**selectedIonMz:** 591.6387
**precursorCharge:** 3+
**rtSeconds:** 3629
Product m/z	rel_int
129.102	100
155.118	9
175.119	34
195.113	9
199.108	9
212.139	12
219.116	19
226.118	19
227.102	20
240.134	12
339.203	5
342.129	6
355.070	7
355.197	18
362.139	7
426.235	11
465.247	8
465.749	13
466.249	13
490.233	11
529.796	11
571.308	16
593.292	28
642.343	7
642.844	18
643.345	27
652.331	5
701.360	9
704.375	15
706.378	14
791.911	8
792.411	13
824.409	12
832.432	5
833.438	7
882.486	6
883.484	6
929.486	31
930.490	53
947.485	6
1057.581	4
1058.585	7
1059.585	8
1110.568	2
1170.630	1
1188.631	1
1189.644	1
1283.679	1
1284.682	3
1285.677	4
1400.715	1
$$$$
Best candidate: KM[+15.9949]VDPEKPQLGMIDR
Estimated probability: 0.90
Modified residues: oxidation on M2
Calculated monoisotopic mass: 1771.8961 Da
Mass error: -1.0 ppm
Bonds covered: 6 of 14
From protein: Poly [ADP-ribose] polymerase 1 (PARP1, P09874)
Location: 142-156
Neutral mass: 1771.894 Da
Fragment assignments: {"175.12": "y1", "212.14": "b2-CH4SO", "426.24": "b4-CH4SO", "465.25": "y8 2+", "490.23": "b4", "642.34": "y11 2+", "652.33": "b6-CH4SO", "704.38": "y6", "832.43": "y7", "929.49": "y8", "1057.58": "y9", "1283.68": "y11"}

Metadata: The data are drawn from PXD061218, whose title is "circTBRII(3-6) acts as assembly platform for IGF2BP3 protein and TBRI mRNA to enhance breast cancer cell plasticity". Organism of origin: Homo sapiens. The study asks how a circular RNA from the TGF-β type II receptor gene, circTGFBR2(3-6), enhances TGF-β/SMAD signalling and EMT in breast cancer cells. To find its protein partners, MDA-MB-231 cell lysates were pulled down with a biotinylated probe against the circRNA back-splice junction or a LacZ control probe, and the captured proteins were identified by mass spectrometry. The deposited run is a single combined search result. Sample details: strain: MDA-MB-231; material: cell lysate; extract: RNA pull-down with biotinylated antisense probe, on-bead tryptic digest. Protein digestion was performed with trypsin. The peptide ions were fragmented by HCD; the mass spectrometer was Orbitrap Exploris 480.